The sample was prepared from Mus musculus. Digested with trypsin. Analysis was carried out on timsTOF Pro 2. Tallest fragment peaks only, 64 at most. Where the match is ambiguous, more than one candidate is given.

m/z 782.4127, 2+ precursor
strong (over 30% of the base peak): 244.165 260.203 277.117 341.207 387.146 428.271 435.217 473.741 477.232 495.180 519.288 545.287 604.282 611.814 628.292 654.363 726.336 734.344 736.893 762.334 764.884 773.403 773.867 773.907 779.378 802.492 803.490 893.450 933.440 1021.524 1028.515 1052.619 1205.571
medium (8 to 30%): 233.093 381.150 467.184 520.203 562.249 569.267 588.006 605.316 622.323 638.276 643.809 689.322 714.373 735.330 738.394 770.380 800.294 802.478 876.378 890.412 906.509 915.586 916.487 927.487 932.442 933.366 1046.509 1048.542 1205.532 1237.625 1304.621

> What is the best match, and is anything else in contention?
EMGGHHIVALC(cam)VLK 0.99

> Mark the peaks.
233.093 is a_2 | 519.288 is y_4 | 643.809 is b_12-18^2+ | 734.344 is a_7 | 762.334 is b_7 | 773.403 is parent-18^2+ | 773.907 is parent-17^2+ | 802.492 is y_7 | 915.586 is y_8 | 932.442 is b_9 | 1052.619 is y_9 | 1205.571 is b_11 | 1304.621 is b_12

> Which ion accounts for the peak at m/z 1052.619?
The ion y_9 accounts for m/z 1052.619: the last 9 residues (HIVALCVLK), charge 1+.

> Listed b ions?
b7, b9, b11 and b12.

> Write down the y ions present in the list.
y4, y7, y8 and y9.

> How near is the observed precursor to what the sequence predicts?
Calculated m/z 782.4103 implies an error of +3.0 ppm.